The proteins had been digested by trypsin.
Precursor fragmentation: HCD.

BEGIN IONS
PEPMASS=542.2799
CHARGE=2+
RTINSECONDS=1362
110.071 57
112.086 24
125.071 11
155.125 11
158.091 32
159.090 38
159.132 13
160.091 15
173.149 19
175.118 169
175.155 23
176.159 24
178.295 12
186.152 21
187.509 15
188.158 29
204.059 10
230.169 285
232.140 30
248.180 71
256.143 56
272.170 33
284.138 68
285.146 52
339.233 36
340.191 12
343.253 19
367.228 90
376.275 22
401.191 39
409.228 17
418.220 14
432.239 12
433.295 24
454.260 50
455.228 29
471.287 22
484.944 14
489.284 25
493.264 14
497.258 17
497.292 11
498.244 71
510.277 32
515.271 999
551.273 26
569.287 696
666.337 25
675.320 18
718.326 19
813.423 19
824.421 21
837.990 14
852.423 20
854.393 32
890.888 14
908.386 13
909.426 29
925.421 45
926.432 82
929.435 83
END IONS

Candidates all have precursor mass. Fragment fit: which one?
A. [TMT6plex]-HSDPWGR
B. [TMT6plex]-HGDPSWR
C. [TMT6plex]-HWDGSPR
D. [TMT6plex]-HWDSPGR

A
The b and y ion matches total 11 for A, 4 for B, 5 for C and 6 for D.

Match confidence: 98%
Marked peaks:
175.12  y1
232.14  y2
418.22  y3
515.27  y4
367.23  b1
454.26  b2
569.29  b3
666.34  b4
852.42  b5
909.43  b6
455.23  b6++
158.09  y1-NH3
401.19  y3-NH3
497.26  y4-H2O
498.24  y4-NH3
551.27  b3-H2O
339.23  a1
824.42  a5
256.14  PW-CO internal
284.14  PW internal
110.07  immonium H
112.09  immonium R-NH3
159.09  immonium W
230.17  tag ion